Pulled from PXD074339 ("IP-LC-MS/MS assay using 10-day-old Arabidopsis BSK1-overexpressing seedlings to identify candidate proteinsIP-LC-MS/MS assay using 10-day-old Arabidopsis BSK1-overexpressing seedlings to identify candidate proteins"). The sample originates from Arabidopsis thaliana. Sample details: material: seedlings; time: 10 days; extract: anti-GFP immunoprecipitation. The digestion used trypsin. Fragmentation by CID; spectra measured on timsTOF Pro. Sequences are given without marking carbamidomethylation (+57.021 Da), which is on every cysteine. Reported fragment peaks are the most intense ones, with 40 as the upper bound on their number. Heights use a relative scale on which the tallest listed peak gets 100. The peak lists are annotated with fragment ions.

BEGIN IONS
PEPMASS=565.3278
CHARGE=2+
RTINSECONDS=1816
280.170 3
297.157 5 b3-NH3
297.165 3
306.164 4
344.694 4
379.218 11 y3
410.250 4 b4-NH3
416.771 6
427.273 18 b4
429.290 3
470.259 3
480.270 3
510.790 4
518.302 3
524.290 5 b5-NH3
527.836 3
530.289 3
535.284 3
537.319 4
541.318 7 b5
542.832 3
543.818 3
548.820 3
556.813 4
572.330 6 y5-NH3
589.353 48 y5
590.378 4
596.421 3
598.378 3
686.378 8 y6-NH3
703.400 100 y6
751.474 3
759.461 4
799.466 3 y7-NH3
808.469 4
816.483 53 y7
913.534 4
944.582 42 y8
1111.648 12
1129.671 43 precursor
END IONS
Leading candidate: GQKINPLGFR
Probability: 70%
Close rivals: GQKINPIGFR (prob. 25%)